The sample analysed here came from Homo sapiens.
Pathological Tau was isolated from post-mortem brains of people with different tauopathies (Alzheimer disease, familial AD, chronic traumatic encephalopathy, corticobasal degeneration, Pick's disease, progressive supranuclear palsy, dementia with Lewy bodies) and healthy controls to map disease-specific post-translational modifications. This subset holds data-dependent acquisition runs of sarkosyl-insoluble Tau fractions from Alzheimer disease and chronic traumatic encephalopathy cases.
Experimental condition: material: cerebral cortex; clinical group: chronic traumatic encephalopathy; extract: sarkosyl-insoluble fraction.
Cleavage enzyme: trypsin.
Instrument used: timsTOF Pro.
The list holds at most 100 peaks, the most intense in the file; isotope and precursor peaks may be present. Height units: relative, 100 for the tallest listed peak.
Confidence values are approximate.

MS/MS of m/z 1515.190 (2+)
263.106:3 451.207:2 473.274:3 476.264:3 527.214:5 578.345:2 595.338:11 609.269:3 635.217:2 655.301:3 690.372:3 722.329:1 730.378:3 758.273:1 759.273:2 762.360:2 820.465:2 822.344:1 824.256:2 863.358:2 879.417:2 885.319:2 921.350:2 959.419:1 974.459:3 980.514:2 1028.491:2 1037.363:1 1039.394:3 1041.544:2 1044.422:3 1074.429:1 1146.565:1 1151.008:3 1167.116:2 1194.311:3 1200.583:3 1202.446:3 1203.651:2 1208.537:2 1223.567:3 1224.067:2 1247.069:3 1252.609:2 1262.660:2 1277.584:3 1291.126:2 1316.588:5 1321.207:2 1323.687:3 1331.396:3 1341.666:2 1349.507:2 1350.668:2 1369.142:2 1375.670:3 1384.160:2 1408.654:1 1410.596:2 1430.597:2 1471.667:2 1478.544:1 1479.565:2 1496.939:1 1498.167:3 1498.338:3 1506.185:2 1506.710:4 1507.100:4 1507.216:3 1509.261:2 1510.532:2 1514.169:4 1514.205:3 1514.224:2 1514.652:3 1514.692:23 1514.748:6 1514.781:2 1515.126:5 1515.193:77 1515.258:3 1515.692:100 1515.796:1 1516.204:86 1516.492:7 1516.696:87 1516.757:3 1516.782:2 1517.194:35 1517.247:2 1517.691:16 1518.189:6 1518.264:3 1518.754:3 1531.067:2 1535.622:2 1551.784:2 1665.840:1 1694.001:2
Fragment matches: y5 = 595.338; y12 = 1341.666; y14 +PI = 1551.784; y15 +N = 1665.840; y21++ = 1223.567; b6 = 758.273; b7 +Y = 921.350; precursor-H2O++ = 1506.185; precursor++ = 1515.193; y21++ isotope = 1224.067; precursor++ isotope = 1515.692; precursor++ 2nd isotope = 1516.204; precursor++ 3rd isotope = 1516.696
Candidates, best first:
  GSEYFC[Propionamide]YDLSQNPIQSSSDEITLSFK - fairly high, 90%
Formula: C133H197N31O48S; Protein's organism: Homo sapiens